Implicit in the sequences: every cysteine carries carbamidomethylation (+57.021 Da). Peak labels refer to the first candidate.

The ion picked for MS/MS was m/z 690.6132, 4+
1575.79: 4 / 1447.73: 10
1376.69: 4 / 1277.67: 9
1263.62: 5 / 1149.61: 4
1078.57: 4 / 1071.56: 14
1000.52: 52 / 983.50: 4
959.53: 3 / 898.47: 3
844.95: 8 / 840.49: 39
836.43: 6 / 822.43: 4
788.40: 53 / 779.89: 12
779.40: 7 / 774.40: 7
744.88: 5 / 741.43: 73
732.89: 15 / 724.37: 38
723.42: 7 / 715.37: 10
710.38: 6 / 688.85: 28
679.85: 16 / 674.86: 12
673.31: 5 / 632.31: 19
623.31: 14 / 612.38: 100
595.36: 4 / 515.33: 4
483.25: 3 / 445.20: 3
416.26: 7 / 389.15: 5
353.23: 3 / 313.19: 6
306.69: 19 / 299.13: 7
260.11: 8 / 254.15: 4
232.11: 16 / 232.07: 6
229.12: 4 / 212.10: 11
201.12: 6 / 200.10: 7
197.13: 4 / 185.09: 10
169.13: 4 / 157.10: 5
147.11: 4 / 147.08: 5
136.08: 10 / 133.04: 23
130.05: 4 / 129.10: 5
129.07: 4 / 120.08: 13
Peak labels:
y_1-H2O: 129.07
y_1-NH3: 130.05
immonium C(cam): 133.04
y_1: 147.08
a_2: 157.10
PV-CO internal: 169.13
b_2: 185.09
PV internal: 197.13
AQ internal: 200.10
SL internal: 201.12
PN internal: 212.10
VE internal: 229.12
AC internal: 232.07
CV-CO internal: 232.11
CV internal: 260.11
b_3: 299.13
y_5(2+): 306.69
LAQ internal: 313.19
PVR internal: 353.23
CVE internal: 389.15
y_3: 416.26
y_4: 515.33
y_5-NH3: 595.36
y_5: 612.38
b_12-H2O(2+): 623.31
b_12(2+): 632.31
b_13-H2O(2+): 679.85
b_13(2+): 688.85
b_14-H2O(2+): 715.37
y_6-H2O: 723.42
b_14(2+): 724.37
y_6: 741.43
b_15-H2O(2+): 779.40
b_15-NH3(2+): 779.89
b_15(2+): 788.40
b_16-NH3(2+): 836.43
y_7: 840.49
b_16(2+): 844.95
b_9: 959.53
y_8-NH3: 983.50
y_8: 1000.52
y_9: 1071.56
b_12: 1263.62
b_13: 1376.69
b_14: 1447.73
b_15: 1575.79
Top candidate: SPNPSLLHLCGSLAQLACVEPVRLQ (confidence 0.99)
Mods: only the fixed ones
Monoisotopic mass: 2758.4258 Da
Mass error: -0.8 ppm
Share of listed intensity explained: 86%
Precursor neutral mass: 2758.424 Da

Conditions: The enzyme used for digestion was trypsin. Tandem mass spectra were obtained on Orbitrap Exploris 480 by means of HCD fragmentation.